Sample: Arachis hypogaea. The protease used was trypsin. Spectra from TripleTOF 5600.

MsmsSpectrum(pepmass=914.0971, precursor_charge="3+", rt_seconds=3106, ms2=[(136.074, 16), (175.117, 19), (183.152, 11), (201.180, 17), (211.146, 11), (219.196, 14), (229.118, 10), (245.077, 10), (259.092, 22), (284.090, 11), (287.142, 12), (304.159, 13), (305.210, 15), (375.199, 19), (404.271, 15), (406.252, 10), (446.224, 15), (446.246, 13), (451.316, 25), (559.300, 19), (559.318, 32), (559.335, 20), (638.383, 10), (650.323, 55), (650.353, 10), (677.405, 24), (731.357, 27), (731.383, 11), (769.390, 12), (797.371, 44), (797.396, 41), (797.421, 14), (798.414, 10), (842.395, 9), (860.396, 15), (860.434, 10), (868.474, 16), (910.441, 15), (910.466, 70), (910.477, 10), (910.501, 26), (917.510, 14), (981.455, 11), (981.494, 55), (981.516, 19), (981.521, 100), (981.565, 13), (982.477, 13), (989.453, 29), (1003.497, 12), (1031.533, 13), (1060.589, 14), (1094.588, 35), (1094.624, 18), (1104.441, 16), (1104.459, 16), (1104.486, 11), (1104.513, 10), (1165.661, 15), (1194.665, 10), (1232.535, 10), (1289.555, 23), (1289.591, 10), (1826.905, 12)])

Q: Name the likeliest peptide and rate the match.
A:
1. [+304.2054]-TEDFLAIVEEGQDEEGDLAAER (99%)

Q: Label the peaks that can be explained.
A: 175.117 -> y1; 304.159 -> y2; 305.210 -> intact tag; 375.199 -> y3; 406.252 -> b1; 559.318 -> y5; 650.323 -> b3; 731.357 -> y7; 797.396 -> b4; 842.395 -> y8-H2O; 860.396 -> y8; 910.477 -> b5; 981.521 -> b6; 989.453 -> y9; 1094.588 -> b7; 1104.486 -> y10; 1232.535 -> y11; 1289.555 -> y12

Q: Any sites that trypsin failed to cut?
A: No site was missed.

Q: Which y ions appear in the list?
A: y1, y2, y3, y5, y7, y8, y9, y10, y11 and y12.